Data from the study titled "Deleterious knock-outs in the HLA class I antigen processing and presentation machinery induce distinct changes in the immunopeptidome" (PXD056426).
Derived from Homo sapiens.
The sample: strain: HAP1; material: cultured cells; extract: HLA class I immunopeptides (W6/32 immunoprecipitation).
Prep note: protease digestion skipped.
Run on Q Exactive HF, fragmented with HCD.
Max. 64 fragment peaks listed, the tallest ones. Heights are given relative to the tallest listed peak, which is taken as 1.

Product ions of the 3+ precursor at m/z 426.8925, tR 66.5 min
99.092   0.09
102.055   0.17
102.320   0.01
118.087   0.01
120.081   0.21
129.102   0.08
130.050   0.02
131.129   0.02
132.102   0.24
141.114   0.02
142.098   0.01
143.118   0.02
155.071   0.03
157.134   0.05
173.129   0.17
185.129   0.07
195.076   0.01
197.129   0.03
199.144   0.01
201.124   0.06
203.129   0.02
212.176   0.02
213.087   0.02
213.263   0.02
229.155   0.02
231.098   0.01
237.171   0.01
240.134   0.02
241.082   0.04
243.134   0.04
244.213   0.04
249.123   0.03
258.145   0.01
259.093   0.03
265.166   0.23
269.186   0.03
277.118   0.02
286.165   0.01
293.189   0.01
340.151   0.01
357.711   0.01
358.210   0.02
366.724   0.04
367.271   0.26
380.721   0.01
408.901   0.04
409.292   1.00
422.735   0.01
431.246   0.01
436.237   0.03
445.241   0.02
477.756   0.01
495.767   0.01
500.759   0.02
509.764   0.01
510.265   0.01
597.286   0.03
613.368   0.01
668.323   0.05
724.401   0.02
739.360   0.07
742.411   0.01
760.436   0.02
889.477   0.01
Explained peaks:
132.102  y1
258.145  b2
613.368  b5
760.436  b6
380.721  b6(2+)
889.477  b7
445.241  b7(2+)
509.764  b8(2+)
243.134  y2-H2O
240.134  b2-H2O
436.237  b7-H2O(2+)
500.759  b8-H2O(2+)
102.055  imm. E
120.081  imm. F
510.265  b8(2+) 13C
Shortlist:
1. KEKNLFEEEL, 0.99
PTMs: none | Theoretical neutral mass: 1277.6503 Da | Mass error: +4.2 ppm | Intensity explained: 22% | Backbone bonds with an ion: 6 of 9 | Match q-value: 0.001 | Protein's organism: Homo sapiens | Observed mass: 1277.656 Da | Stretches of unproven order: K1-E2, K3-L5